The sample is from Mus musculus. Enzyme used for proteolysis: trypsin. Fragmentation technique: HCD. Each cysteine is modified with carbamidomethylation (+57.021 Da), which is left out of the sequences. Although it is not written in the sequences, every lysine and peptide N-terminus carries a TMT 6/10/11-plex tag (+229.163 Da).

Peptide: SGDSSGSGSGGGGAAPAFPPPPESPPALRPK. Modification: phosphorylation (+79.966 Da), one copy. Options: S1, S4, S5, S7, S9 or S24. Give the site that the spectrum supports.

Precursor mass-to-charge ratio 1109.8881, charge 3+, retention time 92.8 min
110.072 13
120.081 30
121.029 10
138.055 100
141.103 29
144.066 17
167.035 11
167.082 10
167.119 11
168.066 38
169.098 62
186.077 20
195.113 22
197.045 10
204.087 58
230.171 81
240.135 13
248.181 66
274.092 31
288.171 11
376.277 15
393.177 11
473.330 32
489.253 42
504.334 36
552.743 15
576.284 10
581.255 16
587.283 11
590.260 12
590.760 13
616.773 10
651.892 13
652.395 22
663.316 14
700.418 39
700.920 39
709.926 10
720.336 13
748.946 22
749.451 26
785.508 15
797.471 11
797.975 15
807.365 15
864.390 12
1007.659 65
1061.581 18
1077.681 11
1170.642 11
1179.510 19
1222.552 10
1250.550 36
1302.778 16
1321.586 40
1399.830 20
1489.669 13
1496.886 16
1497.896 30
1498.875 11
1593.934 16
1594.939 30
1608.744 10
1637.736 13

There is a fit between b13 at 1179.510, b14 at 1250.550 and b15 at 1321.586 and S24, and none between b13 at 1179.510, b14 at 1250.550 and b15 at 1321.586 and S9. Evidence: b13 at 1179.510, b14 at 1250.550 and b15 at 1321.586. Fits S24. Does not fit S7. b13 at 1179.510, b14 at 1250.550 and b15 at 1321.586 can be explained by S24 but not by S5. The modification lies on S24, hence SGDSSGSGSGGGGAAPAFPPPPES(+79.97)PPALRPK.

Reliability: 99%
Fragment ions:
whole tag: 230.17
y7: 1007.66
b3: 489.25
b15: 1321.59
y11-H3PO4(2+) iso1: 700.92
y11-H3PO4(2+): 700.42
y7(2+): 504.33
b14: 1250.55
y2: 473.33
immonium F: 120.08
y13-H3PO4 iso1: 1594.94
y12-H3PO4(2+) iso1: 749.45
y12-H3PO4(2+): 748.95
y11-H3PO4: 1399.83
b13: 1179.51
y12-H3PO4: 1496.89
y13-H3PO4: 1593.93
y10-H3PO4: 1302.78
y1: 376.28
b7: 807.37
y13-H3PO4(2+) iso1: 797.98
b5: 663.32
y10-H3PO4(2+): 651.89
b6: 720.34
b17: 1489.67
internal AAP: 240.14
b8: 864.39
y13-H3PO4(2+): 797.47
a14: 1222.55
b4: 576.28